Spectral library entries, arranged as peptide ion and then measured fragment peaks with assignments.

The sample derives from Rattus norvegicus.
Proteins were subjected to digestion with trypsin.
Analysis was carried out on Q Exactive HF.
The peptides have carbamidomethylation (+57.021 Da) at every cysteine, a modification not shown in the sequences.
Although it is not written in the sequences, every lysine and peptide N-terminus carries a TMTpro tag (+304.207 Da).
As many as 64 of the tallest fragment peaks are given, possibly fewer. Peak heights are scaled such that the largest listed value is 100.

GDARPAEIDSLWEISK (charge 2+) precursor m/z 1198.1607
138.055 3
204.087 2
230.170 3
240.134 1
305.214 2 tag ion
323.225 1
388.288 1
451.320 4 y1
477.262 3 b2
538.352 7 y2
651.436 4 y3
704.401 3 b4
753.389 3
780.478 2 y4
966.559 3 y5
1001.534 2 b7
1166.675 6 y7
1229.645 16 b9
1268.628 1
1316.677 1 b10
1401.765 1 a11
1429.760 2 b11
1441.748 1
1615.839 3 b12
1691.917 2 y12
1716.890 2 a13
1744.883 10 b13
1762.934 6
1857.965 3 b14
1919.055 21 y14
1944.999 1 b15
1963.009 2
2166.149 2
2222.170 3
2235.177 6
2239.190 16
2335.272 1
2377.292 9
2395.311 100 p
Certainty: 0.99

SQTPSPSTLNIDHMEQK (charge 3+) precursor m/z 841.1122
110.071 53 Imm-H
138.055 20
204.087 12
230.170 29
233.180 15
254.161 19
305.214 24 tag ion
306.181 15
323.225 35
334.176 14
388.288 10
392.247 18 b1
451.320 47 y1
520.305 22 b2
548.373 44
579.378 31 y2
588.303 45
621.353 83 b3
708.421 60 y3
710.362 52
728.373 33
764.447 21
787.426 17 b5-H2O
805.437 89 b5
809.435 11
839.461 66 y4
964.553 13
976.521 74 y5
989.523 14 b7
1071.559 11
1086.678 11
1089.568 17
1091.548 59 y6
1180.169 11
1180.683 24
1184.085 19
1192.665 40
1203.656 11 b9
1204.636 14 y7
1215.724 11
1317.697 16 b10
1318.680 23 y8
1328.806 17
1434.790 14
1545.809 36 b12
1654.872 13 a13
1682.864 27 b13
1716.889 33 y12
1813.907 12 b14
1899.969 29
1902.062 18
1942.948 19 b15
1973.099 23
2002.022 12 y15
2198.248 17
2342.149 33
2347.151 21
2360.168 53
2360.329 35
2363.370 63
2364.171 31
2365.343 44
2503.299 41
2519.460 100
Certainty: 0.99